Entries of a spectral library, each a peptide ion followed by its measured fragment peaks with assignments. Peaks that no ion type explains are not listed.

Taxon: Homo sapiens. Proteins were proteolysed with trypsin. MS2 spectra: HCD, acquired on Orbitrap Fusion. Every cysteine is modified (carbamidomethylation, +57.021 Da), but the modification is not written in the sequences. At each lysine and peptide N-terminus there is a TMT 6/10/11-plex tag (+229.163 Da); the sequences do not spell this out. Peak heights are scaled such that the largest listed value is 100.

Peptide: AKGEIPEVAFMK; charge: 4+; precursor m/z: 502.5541
120.080	58	immonium F
199.107	5	int(PE-28)
201.124	5	int(EV-28)
227.103	11	int(PE)
229.117	3	int(EV)
230.169	25	intact tag
326.171	4	int(PEV)
376.275	68	y1
422.768	44	b4(2+)
479.309	63	b5(2+)
507.316	61	y2
527.833	9	b6(2+)
592.357	100	b7(2+)
641.890	18	b8(2+)
654.384	24	y3
677.409	6	b9(2+)
725.420	11	y4
844.533	7	b4
929.616	3	a5
957.618	5	b5
1183.708	3	b7
Confidence in the match: 99%

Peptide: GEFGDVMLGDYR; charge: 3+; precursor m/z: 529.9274
120.081	28	immonium F
136.075	98	immonium Y
158.092	6	y1-17
171.113	11	int(LG)
173.055	5	int(GD)
175.119	22	y1
230.170	38	intact tag
321.156	7	y2-17
338.182	66	y2
416.234	13	b2
510.229	16	y4
563.302	6	b3
592.329	5	a4
620.323	8	b4
623.314	19	y5
735.355	100	b5
754.353	11	y6
806.420	5	a6
834.418	16	b6
Confidence in the match: 99%

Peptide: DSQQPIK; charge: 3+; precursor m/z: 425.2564
230.170	58	intact tag
293.710	6	y3(2+)
345.196	26	b1
376.275	100	y1
404.235	11	a2
414.217	11	b2-18
432.227	40	b2
489.359	43	y2
532.290	27	a3
542.272	5	b3-18
560.286	44	b3
586.411	52	y3
660.347	9	a4
688.346	12	b4
Confidence in the match: 98%

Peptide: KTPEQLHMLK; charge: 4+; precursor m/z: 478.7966
230.169	44	intact tag
294.217	6	b1(2+)
344.742	19	b2(2+)
376.274	52	y1
457.788	63	b4(2+)
489.359	53	y2
513.304	6	b5-17(2+)
521.817	100	b5(2+)
578.359	47	b6(2+)
620.399	44	y3
646.892	5	b7(2+)
757.460	8	y4
914.567	5	b4
Confidence in the match: 99%

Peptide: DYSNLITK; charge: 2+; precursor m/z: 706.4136
136.075	21	immonium Y
230.169	100	intact tag
345.197	39	b1
376.275	37	y1
477.321	33	y2
480.268	8	a2
508.258	13	b2
567.290	4	a3
590.408	17	y3
595.292	14	b3
681.344	8	a4
697.398	4	prec-18(2+)
697.907	7	prec-17(2+)
703.493	9	y4
709.335	38	b4
817.539	6	y5
822.419	35	b5
904.573	7	y6
907.507	4	a6
935.499	20	b6
1036.546	7	b7
1067.617	12	y7
Confidence in the match: 99%